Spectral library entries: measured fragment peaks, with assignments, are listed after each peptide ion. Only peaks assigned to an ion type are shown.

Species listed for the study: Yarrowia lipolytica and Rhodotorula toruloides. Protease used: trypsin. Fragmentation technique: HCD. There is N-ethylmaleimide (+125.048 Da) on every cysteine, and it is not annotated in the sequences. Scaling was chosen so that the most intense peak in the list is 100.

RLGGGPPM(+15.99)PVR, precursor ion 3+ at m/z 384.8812
175.118;15(y1) 269.657;8(b6 2+)
308.167;4(y5 2+) 318.185;5(b7 2+)
354.212;4(y3-NH3) 363.548;23(precursor-CH4SO 3+)
371.239;30(y3) 413.261;14(a5)
441.257;100(b5) 454.277;6(y4-CH4SO)
490.259;4(y10-NH3 2+) 518.276;7(y4)
538.309;5(b6) 551.331;29(y5-CH4SO)
615.330;20(y5)
Est. probability: 99%